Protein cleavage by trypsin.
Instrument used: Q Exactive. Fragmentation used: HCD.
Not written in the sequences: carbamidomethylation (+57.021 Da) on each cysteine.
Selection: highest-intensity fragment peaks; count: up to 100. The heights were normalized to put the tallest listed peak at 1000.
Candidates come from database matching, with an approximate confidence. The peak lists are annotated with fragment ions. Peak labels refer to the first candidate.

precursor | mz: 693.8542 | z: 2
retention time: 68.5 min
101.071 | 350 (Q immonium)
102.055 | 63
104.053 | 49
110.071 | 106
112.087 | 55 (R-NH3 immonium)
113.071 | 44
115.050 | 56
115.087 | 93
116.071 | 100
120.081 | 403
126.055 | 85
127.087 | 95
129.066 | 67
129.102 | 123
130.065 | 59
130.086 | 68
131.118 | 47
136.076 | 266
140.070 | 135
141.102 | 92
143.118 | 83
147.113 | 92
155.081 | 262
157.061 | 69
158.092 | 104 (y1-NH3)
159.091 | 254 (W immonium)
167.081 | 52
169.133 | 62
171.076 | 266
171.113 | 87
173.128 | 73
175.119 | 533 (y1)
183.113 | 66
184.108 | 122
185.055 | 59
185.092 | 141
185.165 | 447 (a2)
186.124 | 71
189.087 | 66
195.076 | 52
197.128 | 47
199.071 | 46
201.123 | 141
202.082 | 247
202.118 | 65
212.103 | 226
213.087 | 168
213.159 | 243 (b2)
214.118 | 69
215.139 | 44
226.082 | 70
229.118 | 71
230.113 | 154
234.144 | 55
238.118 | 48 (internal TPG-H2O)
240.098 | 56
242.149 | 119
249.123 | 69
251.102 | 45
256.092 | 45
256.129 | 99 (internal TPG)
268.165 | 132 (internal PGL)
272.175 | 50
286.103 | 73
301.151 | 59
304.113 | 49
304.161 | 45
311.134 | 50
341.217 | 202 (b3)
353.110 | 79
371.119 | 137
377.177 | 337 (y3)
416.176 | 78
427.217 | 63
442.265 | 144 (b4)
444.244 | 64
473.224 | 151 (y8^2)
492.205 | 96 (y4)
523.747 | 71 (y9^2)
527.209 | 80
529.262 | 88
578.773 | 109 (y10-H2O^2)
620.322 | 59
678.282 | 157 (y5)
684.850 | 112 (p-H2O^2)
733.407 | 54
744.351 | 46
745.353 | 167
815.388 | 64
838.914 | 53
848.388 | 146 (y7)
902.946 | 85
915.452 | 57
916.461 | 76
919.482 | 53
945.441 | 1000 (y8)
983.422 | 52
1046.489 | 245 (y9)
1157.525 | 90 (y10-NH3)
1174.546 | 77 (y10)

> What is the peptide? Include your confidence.
1) VLQTPGLWDSDR (0.99)